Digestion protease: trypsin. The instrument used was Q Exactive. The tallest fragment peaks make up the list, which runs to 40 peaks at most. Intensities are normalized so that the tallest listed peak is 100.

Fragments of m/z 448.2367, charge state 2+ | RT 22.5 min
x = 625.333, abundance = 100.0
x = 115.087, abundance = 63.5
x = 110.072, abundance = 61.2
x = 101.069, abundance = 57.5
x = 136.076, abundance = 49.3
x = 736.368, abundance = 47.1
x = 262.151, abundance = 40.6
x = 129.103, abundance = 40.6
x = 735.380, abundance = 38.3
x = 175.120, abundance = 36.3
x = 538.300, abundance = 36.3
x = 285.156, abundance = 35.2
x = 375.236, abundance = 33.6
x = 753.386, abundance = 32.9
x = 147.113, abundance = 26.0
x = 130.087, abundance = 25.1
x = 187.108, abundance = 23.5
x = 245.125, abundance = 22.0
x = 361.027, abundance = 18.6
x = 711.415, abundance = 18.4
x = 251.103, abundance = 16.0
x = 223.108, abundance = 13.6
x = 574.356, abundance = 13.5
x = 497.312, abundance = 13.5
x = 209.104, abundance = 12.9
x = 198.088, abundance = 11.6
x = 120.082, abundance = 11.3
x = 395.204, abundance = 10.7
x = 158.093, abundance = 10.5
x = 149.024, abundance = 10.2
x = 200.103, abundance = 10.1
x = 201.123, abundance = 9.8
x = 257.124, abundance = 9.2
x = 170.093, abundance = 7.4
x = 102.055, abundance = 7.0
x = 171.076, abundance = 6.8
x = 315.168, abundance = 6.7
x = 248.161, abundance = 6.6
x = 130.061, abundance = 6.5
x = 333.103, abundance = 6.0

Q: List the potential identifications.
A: AAQSYISR
Probability: 99%

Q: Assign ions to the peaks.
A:
mz,ion
115.087,a2
136.076,imm(Y)
158.093,y1-NH3
175.120,y1
200.103,internal-AQ
201.123,internal-IS
223.108,internal-SY-CO
245.125,y2-NH3
251.103,internal-SY
262.151,y2
375.236,y3
538.300,y4
625.333,y5
735.380,y6-H2O
736.368,y6-NH3
753.386,y6

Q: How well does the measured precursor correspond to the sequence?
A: The computed m/z is 448.2352; the error is therefore +3.3 ppm.